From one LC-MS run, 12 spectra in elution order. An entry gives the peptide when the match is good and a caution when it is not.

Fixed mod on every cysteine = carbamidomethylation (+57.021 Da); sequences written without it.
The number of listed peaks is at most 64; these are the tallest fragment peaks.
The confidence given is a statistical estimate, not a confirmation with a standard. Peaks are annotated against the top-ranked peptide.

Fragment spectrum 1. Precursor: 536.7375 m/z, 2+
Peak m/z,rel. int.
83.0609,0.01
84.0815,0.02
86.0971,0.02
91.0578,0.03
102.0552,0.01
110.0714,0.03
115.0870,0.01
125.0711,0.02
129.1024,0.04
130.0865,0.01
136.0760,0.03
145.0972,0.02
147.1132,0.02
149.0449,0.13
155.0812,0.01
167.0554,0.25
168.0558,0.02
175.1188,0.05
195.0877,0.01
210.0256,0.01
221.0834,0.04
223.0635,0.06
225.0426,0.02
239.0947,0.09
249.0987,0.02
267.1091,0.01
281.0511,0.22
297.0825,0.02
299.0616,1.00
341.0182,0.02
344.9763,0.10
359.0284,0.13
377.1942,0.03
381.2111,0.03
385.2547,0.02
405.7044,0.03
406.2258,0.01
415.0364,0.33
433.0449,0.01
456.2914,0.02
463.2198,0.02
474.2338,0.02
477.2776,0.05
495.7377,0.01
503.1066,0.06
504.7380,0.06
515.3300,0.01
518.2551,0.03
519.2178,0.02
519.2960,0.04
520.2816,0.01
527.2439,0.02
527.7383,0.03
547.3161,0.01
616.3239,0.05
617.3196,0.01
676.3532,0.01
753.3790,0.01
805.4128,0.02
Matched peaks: 86.0971 Imm-L/I, 110.0714 Imm-H, 175.1188 y1, 377.1942 y6^2, 385.2547 y3, 405.7044 y7^2, 456.2914 y4, 463.2198 y8^2, 504.7380 parent-CH4SO^2, 616.3239 y5, 753.3790 y6
Proposed sequence: M[+15.9949]DGHCAPLR - probable, 90%

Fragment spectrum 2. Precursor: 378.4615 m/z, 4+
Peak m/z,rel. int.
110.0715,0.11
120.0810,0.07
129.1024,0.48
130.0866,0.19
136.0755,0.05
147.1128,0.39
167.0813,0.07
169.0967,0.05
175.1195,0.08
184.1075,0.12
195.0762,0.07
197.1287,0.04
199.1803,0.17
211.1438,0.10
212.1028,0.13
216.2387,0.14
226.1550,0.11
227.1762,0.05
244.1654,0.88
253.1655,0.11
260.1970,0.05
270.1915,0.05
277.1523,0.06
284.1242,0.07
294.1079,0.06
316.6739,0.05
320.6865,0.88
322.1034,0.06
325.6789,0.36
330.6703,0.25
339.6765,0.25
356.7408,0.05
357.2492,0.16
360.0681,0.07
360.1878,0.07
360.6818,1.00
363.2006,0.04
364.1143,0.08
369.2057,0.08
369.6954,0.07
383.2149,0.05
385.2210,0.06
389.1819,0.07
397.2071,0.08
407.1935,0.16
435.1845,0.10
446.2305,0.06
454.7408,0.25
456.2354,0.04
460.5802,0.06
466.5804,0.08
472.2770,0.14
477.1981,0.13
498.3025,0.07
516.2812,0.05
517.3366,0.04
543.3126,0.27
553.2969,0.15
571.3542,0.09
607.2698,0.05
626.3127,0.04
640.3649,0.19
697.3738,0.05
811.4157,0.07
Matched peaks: 110.0715 Imm-H, 129.1024 y1-H2O, 130.0866 y1-NH3, 147.1128 y1, 253.1655 b2-NH3, 270.1915 b2, 383.2149 y6-H2O^2, 466.5804 y11^3, 498.3025 b4, 517.3366 y4
Proposed sequence: IRLDTEEHLKEK - probable, 90%
Species: Mus musculus
Likely co-fragmented peptide: NPADLPK [z=2] - 212.1028 b2, 244.1654 y2, 357.2492 y3, 472.2770 y4, 543.3126 y5, 640.3649 y6

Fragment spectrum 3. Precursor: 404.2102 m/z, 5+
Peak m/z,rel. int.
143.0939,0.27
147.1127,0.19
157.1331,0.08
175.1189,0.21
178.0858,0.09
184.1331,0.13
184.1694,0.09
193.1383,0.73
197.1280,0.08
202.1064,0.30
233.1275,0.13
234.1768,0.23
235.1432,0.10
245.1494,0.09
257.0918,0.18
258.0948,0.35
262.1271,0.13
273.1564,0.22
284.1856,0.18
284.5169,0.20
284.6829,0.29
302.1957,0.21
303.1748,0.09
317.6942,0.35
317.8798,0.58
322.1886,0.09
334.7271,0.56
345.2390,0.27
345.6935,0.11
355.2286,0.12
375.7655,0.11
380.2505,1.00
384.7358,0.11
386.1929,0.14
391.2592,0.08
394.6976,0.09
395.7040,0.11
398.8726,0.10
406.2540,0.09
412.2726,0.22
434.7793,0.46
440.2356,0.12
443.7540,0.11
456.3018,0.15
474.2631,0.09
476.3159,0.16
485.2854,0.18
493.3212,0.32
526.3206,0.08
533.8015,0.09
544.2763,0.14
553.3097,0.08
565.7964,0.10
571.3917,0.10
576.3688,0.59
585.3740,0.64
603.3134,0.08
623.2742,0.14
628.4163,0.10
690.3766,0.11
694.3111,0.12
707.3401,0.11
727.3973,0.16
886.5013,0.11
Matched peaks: 175.1189 y1, 197.1280 b2, 303.1748 y2, 345.6935 y5^2, 440.2356 y3, 443.7540 y7^2, 533.8015 y9-CH4SO^2, 565.7964 y9^2, 690.3766 y5, 886.5013 y7
Proposed sequence: VPYYNIHPM[+15.9949]PVHLHQR - probable, 90%
Species: Mus musculus

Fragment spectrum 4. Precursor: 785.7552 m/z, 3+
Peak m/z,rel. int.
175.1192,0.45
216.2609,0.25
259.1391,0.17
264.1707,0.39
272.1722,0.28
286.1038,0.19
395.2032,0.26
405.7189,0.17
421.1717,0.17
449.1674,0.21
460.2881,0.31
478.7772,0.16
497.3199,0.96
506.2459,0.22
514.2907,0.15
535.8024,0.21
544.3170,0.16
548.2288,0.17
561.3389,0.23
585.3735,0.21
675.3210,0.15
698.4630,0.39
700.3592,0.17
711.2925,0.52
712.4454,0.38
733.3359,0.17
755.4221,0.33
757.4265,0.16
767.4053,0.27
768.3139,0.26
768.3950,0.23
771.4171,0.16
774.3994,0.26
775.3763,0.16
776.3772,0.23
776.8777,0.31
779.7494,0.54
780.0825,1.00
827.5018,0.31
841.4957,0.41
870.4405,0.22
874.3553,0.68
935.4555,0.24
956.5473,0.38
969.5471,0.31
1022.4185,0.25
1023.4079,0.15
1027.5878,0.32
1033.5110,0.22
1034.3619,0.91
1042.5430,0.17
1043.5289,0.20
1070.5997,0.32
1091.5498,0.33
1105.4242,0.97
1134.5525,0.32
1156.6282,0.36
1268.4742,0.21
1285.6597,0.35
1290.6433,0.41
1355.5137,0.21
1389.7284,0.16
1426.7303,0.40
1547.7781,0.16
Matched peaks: 175.1192 y1, 272.1722 y2, 478.7772 b8^2, 497.3199 y4, 514.2907 b9^2, 535.8024 y9^2, 585.3735 b5, 698.4630 b6, 700.3592 y12^2, 712.4454 y6, 779.7494 parent-H2O^3, 780.0825 parent-NH3^3, 827.5018 b7, 841.4957 y7, 956.5473 b8, 969.5471 y8, 1027.5878 b9, 1042.5430 b18^2, 1043.5289 y18^2, 1070.5997 y9, 1091.5498 y19-NH3^2, 1156.6282 b10, 1285.6597 b11
Proposed sequence: RLTTIIEEAEETQESKPKPR - confident, 99%
Species: Mus musculus
Likely co-fragmented peptide: ESSYACYYDEER [z=2] - 548.2288 y4, 711.2925 y5, 874.3553 y6, 1105.4242 y8

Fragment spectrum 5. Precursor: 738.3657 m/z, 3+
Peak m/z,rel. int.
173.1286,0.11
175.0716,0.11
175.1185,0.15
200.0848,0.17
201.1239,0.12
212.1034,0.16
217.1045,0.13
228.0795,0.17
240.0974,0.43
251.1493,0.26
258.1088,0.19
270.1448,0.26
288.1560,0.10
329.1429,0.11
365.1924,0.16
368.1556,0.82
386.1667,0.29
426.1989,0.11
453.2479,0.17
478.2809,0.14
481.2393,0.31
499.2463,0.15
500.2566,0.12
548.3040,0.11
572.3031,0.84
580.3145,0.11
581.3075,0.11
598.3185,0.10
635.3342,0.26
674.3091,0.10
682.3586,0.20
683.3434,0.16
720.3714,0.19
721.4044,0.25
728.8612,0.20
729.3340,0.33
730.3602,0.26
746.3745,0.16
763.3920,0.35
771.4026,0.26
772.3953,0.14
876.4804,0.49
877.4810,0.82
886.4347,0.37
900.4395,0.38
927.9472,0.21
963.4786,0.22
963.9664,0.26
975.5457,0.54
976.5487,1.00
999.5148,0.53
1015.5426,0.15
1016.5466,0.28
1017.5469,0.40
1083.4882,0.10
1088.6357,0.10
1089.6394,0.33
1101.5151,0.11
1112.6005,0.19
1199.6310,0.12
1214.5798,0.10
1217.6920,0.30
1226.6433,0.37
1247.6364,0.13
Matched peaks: 175.0716 b2, 270.1448 b3-H2O, 288.1560 b3, 426.1989 EAQP internal, 500.2566 y9^2, 572.3031 y5, 682.3586 y6-H2O, 683.3434 y6-NH3, 771.4026 y7, 900.4395 y8, 927.9472 y17^2, 963.4786 y18^2, 999.5148 y9, 1083.4882 b11-H2O, 1101.5151 b11, 1112.6005 y10, 1199.6310 y11, 1214.5798 b12
Proposed sequence: SSLATM[+15.9949]AHAQSLVEAQPNVDK - probable, 90%
Species: Mus musculus
Likely co-fragmented peptide: EQQIVIQSSGGLSK [z=2] - 258.1088 b2, 386.1667 b3, 548.3040 y6, 598.3185 b5, 635.3342 y7, 763.3920 y8, 876.4804 y9, 975.5457 y10, 1088.6357 y11

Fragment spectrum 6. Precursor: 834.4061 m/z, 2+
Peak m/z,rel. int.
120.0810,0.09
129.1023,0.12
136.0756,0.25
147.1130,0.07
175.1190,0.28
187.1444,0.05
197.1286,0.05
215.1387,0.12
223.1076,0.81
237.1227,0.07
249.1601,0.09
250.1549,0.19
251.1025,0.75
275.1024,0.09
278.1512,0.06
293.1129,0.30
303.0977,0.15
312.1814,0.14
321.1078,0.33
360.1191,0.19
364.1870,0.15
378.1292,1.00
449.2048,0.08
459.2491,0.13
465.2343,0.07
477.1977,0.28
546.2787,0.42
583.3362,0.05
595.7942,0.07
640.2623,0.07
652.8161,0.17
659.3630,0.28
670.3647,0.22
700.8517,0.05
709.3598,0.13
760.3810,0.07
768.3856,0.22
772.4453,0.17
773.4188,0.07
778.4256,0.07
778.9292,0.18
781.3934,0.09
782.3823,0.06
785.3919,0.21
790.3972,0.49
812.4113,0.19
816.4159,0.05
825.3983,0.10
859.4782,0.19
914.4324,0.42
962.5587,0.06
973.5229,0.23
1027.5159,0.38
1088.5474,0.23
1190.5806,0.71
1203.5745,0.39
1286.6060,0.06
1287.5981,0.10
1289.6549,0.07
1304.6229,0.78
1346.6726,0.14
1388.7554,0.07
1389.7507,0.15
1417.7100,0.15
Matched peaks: 120.0810 Imm-F, 136.0756 Imm-Y, 175.1190 y1, 187.1444 IT-CO internal, 197.1286 IT-H2O internal, 215.1387 IT internal, 223.1076 a2, 251.1025 b2, 312.1814 y2, 364.1870 b3, 459.2491 y3, 465.2343 b4, 546.2787 y4, 652.8161 y11^2, 659.3630 y5, 709.3598 y12^2, 772.4453 y6, 782.3823 y13-NH3^2, 825.3983 parent-H2O^2, 859.4782 y7, 973.5229 y8, 1088.5474 y9, 1203.5745 y10, 1286.6060 y11-H2O, 1287.5981 y11-NH3, 1304.6229 y11, 1417.7100 y12
Proposed sequence: SYITDDNSLLSFHR - confident, 99%
Species: Mus musculus

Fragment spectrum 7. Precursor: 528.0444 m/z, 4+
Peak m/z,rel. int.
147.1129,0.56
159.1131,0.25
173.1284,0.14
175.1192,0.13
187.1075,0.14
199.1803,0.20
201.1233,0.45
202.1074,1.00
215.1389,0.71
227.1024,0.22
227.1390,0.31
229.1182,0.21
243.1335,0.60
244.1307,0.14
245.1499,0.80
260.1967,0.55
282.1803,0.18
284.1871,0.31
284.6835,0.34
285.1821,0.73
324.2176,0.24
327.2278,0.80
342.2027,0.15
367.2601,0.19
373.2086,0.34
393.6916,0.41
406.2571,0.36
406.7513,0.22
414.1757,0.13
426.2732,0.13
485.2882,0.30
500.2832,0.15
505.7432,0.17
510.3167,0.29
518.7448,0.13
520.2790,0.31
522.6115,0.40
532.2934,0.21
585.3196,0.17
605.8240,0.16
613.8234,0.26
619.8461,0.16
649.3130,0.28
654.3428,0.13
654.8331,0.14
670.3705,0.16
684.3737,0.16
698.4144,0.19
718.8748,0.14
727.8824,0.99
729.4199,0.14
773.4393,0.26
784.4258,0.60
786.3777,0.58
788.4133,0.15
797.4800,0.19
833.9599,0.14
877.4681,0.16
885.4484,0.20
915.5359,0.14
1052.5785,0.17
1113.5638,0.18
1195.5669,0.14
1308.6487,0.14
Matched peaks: 147.1129 y1, 215.1389 a2, 243.1335 b2, 260.1967 y2, 585.3196 y16^3, 619.8461 y11^2, 684.3737 y12^2, 718.8748 y13-H2O^2, 727.8824 y13^2, 784.4258 y14^2, 833.9599 y15^2, 877.4681 y16^2, 1052.5785 y9
Proposed sequence: LELSVLSESVHSLRPSDIK - confident, 99%
Species: Mus musculus

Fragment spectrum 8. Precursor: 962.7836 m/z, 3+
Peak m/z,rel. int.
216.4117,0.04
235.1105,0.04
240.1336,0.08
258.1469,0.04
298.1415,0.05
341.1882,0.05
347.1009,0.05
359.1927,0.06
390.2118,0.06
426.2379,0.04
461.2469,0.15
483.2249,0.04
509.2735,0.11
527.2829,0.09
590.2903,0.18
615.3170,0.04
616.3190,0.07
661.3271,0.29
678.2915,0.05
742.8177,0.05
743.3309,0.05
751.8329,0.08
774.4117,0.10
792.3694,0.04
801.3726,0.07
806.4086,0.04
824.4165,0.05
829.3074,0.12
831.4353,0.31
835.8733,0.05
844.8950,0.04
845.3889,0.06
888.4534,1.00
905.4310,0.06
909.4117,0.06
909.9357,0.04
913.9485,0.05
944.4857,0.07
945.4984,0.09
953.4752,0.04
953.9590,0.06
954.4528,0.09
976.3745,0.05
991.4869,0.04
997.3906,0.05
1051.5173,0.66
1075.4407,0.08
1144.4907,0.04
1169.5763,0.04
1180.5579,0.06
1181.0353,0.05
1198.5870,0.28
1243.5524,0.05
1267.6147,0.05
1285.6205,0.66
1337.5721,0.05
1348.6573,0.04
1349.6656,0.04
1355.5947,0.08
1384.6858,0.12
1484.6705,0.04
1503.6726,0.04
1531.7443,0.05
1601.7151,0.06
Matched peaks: 240.1336 b2-H2O, 258.1469 b2, 298.1415 PAE internal, 347.1009 CAD internal, 359.1927 b3, 390.2118 y3, 461.2469 y4, 509.2735 b5-H2O, 527.2829 b5, 590.2903 y5, 661.3271 y6, 751.8329 b14^2, 774.4117 y7, 792.3694 b15-H2O^2, 801.3726 b15^2, 806.4086 b8-H2O, 824.4165 b8, 831.4353 y8, 835.8733 b16-H2O^2, 888.4534 y9, 909.4117 b17-H2O^2, 991.4869 b10-H2O, 1051.5173 y10, 1198.5870 y11, 1267.6147 y12-H2O, 1285.6205 y12, 1337.5721 b13-H2O, 1355.5947 b13, 1384.6858 y13, 1531.7443 y14, 1601.7151 b15
Proposed sequence: EKTPAPAEGQCADFVSFYGGLAEASQR - confident, 99%
Species: Mus musculus

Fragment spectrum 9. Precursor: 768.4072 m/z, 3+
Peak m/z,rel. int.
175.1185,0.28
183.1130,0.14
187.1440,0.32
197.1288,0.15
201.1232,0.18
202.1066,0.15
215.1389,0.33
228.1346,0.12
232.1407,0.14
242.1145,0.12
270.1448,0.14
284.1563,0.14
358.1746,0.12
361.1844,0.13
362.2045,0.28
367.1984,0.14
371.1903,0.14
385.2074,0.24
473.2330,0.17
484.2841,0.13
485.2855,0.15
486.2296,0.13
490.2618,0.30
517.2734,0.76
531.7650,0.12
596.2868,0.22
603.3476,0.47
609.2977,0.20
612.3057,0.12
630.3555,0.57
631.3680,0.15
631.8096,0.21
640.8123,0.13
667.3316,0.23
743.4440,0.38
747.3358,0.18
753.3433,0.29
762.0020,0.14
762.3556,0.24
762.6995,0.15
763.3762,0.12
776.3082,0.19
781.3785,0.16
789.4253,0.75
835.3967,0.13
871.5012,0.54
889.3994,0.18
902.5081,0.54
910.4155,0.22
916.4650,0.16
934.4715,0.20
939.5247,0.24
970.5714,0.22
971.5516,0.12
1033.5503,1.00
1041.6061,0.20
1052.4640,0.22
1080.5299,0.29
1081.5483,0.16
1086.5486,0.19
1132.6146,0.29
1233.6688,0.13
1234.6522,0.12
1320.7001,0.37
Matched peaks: 175.1185 y1, 201.1232 a2, 232.1407 y2, 361.1844 y3, 371.1903 EAAV internal, 517.2734 y5, 531.7650 b10^2, 596.2868 b11^2, 630.3555 y6, 631.8096 b12^2, 667.3316 b13^2, 743.4440 y7, 747.3358 b7-NH3, 835.3967 b8, 871.5012 y8, 916.4650 b9-H2O, 934.4715 b9, 970.5714 y9, 1041.6061 y10
Proposed sequence: EVGNVHQAVQEAAVQLLGVEGR - confident, 99%
Species: Mus musculus

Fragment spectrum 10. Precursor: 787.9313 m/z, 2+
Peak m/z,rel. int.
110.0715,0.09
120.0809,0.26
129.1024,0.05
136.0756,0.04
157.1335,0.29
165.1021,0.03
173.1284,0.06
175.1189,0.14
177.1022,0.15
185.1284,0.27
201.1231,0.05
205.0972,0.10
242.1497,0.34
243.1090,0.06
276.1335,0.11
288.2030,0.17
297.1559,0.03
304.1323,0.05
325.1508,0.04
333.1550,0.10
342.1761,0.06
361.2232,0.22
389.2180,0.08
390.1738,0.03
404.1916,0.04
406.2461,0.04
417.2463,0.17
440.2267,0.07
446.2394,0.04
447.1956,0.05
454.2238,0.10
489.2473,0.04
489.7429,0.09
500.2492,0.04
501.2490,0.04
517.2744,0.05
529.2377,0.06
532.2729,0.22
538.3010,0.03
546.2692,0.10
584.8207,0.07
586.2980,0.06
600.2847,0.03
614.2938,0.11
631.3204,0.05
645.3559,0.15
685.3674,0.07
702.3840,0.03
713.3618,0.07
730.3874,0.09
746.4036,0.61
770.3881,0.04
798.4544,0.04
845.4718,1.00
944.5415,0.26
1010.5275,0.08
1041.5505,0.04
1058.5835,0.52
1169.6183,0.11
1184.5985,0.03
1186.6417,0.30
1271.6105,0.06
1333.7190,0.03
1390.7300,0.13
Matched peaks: 120.0809 Imm-F, 157.1335 a2, 175.1189 y1, 177.1022 GF-CO internal, 185.1284 b2, 205.0972 GF internal, 242.1497 b3, 243.1090 QN internal, 276.1335 FQ internal, 288.2030 y2, 333.1550 GFQ internal, 342.1761 QNV internal, 361.2232 a4, 389.2180 b4, 390.1738 FQN internal, 417.2463 y3, 446.2394 LGFQ internal, 447.1956 GFQN internal, 489.2473 FQNV internal, 500.2492 b5-NH3, 517.2744 b5, 532.2729 y4, 584.8207 y10-H2O^2, 614.2938 b6-NH3, 631.3204 b6, 645.3559 y5, 713.3618 b7-NH3, 730.3874 b7, 746.4036 y6, 845.4718 y7, 944.5415 y8, 1041.5505 y9-NH3, 1058.5835 y9, 1169.6183 y10-NH3, 1186.6417 y10, 1333.7190 y11, 1390.7300 y12
Proposed sequence: ALGFQNVVTIDELR - confident, 99%
Species: Mus musculus
Likely co-fragmented peptide: SLLHGDFHALSSSPDLFSYIR [z=3] - 201.1231 b2, 538.3010 y4, 685.3674 y5, 770.3881 b7, 798.4544 y6, 1010.5275 y8, 1184.5985 y10

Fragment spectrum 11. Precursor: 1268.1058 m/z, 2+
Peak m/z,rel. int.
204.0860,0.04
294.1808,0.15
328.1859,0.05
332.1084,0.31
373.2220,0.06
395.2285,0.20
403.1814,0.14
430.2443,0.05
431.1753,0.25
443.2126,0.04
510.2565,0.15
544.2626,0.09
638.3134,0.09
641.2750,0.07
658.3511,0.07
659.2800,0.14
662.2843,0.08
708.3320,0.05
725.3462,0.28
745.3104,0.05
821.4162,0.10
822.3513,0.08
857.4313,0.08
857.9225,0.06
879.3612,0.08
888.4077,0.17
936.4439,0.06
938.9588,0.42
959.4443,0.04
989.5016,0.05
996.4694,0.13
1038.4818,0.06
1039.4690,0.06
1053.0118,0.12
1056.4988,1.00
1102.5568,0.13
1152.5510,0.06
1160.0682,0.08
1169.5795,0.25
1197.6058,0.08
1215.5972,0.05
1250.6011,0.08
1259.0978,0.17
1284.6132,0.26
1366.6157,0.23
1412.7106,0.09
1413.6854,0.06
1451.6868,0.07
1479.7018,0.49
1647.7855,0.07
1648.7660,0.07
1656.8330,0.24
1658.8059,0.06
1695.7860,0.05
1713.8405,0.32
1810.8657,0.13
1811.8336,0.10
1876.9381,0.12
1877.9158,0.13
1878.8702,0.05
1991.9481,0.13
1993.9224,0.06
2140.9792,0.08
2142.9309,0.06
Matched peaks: 294.1808 y2, 328.1859 DVL internal, 332.1084 b3, 373.2220 PFK internal, 395.2285 y3, 403.1814 a4, 430.2443 GPFK internal, 431.1753 b4, 443.2126 DVLD internal, 510.2565 y4, 544.2626 b5, 638.3134 y5, 641.2750 b6-H2O, 659.2800 b6, 708.3320 y6-NH3, 725.3462 y6, 822.3513 b7, 857.4313 y15^2, 879.3612 b8, 888.4077 y7, 938.9588 y16^2, 959.4443 y8, 996.4694 y17^2, 1038.4818 y9-H2O, 1039.4690 y9-NH3, 1053.0118 y18^2, 1056.4988 y9, 1102.5568 y19^2, 1152.5510 y10-NH3, 1160.0682 y20^2, 1169.5795 y10, 1215.5972 y21-H2O^2, 1259.0978 parent-H2O^2, 1284.6132 y11, 1366.6157 b12, 1412.7106 y12, 1479.7018 b13, 1647.7855 b15, 1656.8330 y14, 1713.8405 y15, 1810.8657 b16, 1876.9381 y16, 1991.9481 y17, 2140.9792 b19
Proposed sequence: SEDVLDYGPFKDIPAYSQDTFK - confident, 99%
Species: Mus musculus

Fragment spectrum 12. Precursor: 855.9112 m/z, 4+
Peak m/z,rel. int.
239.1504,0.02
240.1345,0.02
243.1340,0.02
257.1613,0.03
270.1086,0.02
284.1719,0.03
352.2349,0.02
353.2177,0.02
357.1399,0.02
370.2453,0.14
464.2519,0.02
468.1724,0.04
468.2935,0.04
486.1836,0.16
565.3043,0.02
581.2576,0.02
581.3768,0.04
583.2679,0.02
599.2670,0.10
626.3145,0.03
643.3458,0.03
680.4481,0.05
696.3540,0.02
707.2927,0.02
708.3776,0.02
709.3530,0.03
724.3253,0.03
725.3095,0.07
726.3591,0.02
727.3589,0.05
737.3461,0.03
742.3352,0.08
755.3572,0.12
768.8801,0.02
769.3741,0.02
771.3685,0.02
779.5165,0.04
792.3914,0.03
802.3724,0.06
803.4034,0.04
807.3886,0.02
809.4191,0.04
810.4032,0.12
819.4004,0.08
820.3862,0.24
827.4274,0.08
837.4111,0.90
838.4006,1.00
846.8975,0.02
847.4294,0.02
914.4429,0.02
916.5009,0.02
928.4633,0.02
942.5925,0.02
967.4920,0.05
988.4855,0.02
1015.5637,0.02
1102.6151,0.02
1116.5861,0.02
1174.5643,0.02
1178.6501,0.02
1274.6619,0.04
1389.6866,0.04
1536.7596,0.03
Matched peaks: 243.1340 b2, 284.1719 y2, 468.2935 y4, 581.3768 y5, 680.4481 y6, 768.8801 y13^2, 779.5165 y7, 914.4429 y16^2, 1102.6151 y9, 1274.6619 y11, 1389.6866 y12, 1536.7596 y13
Proposed sequence: IEAM[+15.9949]QMVRVPSSTFGSFFDGDCYVVLAIHK - possible, 45%; else IEAMQM[+15.9949]VRVPSSTFGSFFDGDCYVVLAIHK - possible, 45%
The fragments leave the site open.
Species: Mus musculus

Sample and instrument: The biological source of the sample is Mus musculus. Jejunum enterocyte lysates (Triton X-100/NP40); lactose-agarose pull-down with on-bead trypsin/LysC digestion, or Gal3-His Ni-NTA pull-down, SDS-PAGE band, in-gel digestion, StageTip desalting; nanoLC-MS/MS on Q Exactive HF-X or Orbitrap Fusion. The sample: strain: C57BL/6; material: jejunum enterocytes. The protease used was trypsin. Precursors were fragmented using HCD.